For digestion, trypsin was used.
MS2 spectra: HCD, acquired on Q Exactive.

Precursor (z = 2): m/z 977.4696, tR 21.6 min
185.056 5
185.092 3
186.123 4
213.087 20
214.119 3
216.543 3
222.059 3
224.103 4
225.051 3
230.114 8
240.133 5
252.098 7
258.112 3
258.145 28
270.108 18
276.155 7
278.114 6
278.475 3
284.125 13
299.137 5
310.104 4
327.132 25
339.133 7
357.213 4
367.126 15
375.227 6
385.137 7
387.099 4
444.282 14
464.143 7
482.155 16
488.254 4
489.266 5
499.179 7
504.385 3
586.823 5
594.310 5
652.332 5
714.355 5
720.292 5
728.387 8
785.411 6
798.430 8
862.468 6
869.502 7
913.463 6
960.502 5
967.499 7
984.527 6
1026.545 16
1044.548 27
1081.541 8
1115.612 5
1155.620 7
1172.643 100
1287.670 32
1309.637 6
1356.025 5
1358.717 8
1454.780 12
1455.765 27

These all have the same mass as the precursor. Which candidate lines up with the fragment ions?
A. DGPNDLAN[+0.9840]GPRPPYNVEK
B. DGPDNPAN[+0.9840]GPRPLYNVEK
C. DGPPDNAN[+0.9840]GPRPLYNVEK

The answer is B, DGPDNPAN[+0.9840]GPRPLYNVEK.

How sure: 99%
What each peak is: internal PD-CO (185.092) | internal NV-CO (186.123) | internal PD (213.087) | internal NV (214.119) | b3-H2O (252.098) | y2-H2O (258.145) | b3 (270.108) | y2 (276.155) | internal YN (278.114) | internal PAN[+0.9840] (284.125) | internal PDN (327.132) | y3-H2O (357.213) | b4-H2O (367.126) | y3 (375.227) | b4 (385.137) | b5-NH3 (482.155) | internal PLYN (488.254) | y4 (489.266) | b5 (499.179) | y10²⁺ (586.823) | y5 (652.332) | y13²⁺ (728.387) | y14²⁺ (785.411) | y7 (862.468) | y9 (1115.612) | y10-NH3 (1155.620) | y10 (1172.643) | y11 (1287.670) | y12 (1358.717) | y13 (1455.765)